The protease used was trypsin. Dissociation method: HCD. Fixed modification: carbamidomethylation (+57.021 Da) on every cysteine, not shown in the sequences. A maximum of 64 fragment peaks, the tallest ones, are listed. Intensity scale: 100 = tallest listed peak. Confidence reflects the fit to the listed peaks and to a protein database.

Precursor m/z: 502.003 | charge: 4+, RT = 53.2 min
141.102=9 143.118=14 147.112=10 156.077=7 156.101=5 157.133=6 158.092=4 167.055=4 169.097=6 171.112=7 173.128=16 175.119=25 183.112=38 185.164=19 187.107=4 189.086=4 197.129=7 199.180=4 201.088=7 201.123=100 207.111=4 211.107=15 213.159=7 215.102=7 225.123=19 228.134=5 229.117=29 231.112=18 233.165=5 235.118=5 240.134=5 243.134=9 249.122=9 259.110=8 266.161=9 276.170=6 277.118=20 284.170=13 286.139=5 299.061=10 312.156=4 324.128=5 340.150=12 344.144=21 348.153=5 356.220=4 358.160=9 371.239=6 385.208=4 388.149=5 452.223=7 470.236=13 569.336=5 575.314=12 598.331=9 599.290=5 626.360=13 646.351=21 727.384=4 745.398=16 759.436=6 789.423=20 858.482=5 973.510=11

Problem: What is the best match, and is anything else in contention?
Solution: EVEFEAVDIDIFKGEHK
Estimated probability: 99%
Next best: nothing close

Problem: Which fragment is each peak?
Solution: y(1) = 147.112; a(2) = 201.123; y(3)^2+ = 207.111; b(2)-H2O = 211.107; b(2) = 229.117; y(2)-H2O = 266.161; y(2) = 284.170; int AVD = 286.139; int GEH = 324.128; b(3)-H2O = 340.150; int DID = 344.144; int FEA = 348.153; b(3) = 358.160; y(4)-H2O = 452.223; y(4) = 470.236; y(5) = 598.331; y(6)-H2O = 727.384; y(6) = 745.398; y(7) = 858.482; y(8) = 973.510
Another precursor seems to contribute: VLYGPTPVR [z=2] - y(1) = 175.119; b(2) = 213.159; y(3) = 371.239; y(5) = 569.336; y(6) = 626.360; y(7) = 789.423